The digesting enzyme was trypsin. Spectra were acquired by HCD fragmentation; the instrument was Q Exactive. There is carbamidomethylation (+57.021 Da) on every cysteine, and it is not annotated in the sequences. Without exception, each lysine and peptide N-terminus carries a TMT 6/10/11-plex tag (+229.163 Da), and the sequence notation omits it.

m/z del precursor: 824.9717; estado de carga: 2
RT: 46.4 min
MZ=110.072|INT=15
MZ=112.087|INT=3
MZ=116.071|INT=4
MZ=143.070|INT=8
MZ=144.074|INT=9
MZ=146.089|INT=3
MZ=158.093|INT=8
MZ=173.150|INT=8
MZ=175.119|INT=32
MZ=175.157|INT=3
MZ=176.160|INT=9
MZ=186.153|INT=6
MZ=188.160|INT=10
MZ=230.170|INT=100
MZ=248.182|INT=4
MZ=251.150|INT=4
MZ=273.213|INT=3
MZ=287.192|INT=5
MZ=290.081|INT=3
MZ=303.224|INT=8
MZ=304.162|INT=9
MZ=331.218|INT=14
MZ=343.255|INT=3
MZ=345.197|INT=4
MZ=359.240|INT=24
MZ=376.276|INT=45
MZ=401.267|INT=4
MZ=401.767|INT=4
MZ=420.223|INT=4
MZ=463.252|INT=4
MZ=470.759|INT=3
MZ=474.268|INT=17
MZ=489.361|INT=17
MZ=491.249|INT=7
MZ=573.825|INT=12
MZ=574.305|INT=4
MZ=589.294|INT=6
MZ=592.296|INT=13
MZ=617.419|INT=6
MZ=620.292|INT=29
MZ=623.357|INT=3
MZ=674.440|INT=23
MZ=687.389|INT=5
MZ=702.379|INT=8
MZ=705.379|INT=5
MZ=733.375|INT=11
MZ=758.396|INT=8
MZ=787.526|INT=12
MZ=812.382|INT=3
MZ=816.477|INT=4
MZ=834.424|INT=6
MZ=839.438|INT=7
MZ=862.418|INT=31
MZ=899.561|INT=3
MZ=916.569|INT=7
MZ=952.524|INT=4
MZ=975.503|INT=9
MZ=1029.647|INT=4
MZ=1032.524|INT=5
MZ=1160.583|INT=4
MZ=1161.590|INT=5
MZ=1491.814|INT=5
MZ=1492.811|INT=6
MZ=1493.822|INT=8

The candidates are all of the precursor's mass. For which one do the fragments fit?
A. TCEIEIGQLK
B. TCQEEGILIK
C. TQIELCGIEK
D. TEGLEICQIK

Option A.

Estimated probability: 0.99
Peak identities:
tag ion	230.17
y1	376.28
b5	862.42
b3	620.29
y4	674.44
y2	489.36
b1	331.22
a3	592.30
y5	787.53
b4	733.38
b6	975.50
a1	303.22
b2	491.25
y6	916.57
a5	834.42
y3	617.42
b8 13C	1161.59
b7	1032.52
a4	705.38
b8	1160.58
y7	1029.65
a2	463.25